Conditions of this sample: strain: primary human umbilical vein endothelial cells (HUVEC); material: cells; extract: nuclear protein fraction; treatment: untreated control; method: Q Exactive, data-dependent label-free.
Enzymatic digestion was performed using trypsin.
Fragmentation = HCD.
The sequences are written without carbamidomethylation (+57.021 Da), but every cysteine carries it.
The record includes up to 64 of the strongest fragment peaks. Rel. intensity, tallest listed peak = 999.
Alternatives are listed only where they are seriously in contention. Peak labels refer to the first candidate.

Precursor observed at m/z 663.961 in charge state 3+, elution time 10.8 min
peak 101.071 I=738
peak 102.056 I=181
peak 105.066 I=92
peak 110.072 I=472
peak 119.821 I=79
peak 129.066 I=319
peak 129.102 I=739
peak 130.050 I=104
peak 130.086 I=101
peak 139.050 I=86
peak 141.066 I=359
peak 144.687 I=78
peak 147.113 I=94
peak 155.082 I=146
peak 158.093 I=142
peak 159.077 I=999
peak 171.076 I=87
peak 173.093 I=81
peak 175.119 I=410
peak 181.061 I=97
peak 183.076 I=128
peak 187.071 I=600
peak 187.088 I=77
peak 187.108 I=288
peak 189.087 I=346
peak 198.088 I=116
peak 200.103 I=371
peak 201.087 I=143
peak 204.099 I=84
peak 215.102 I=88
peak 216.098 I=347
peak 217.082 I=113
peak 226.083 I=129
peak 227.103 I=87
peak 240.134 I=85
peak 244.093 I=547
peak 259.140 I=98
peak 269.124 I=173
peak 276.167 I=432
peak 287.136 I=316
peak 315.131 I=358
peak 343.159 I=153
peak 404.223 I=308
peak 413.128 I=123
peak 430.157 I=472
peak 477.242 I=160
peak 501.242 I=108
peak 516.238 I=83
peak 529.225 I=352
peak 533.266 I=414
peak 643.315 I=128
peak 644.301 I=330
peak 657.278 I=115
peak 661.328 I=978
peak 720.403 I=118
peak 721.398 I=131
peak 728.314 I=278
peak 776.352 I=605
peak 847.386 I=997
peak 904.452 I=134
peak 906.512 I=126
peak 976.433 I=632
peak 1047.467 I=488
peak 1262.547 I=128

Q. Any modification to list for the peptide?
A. Yes. To report: deamidation on Q15.

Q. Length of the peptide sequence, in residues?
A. Its length is 18 residues.

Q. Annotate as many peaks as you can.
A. y1 = 175.119, y2 = 276.167, y3 = 404.223, y4 = 533.266, y5 = 661.328, y6 = 776.352, y7 = 847.386, y8 = 976.433, y9 = 1047.467, y11 = 1262.547, b2 = 187.071, b3 = 315.131, b4 = 430.157, b5 = 529.225, b6 = 657.278, b7 = 728.314, y1-NH3 = 158.093, y2-NH3 = 259.140, y4-NH3 = 516.238, y5-H2O = 643.315, y5-NH3 = 644.301, b4-NH3 = 413.128, a2 = 159.077, a3 = 287.136, internal-AE-CO = 173.093, internal-AE-H2O = 183.076, internal-DV-CO = 187.108, internal-SQ-H2O = 198.088, internal-AQ = 200.103, internal-AE = 201.087, internal-DV = 215.102, internal-SQ = 216.098, internal-QD = 244.093, internal-QDV = 343.159, imm. Q = 101.071, imm. E = 102.056

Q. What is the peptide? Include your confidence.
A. DAQDVQASQAEADQQ(+0.98)QTR (prob. 0.85); or DAQDVQASQAEADQQQ(+0.98)TR (prob. 0.15)
These differ only in where the modification sits.

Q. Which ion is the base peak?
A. Ion: a2. m/z: 159.077. Corresponds to the first 2 residues (DA), charge 1+, minus CO.

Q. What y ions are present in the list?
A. y1, y2, y3, y4, y5, y6, y7, y8, y9 and y11.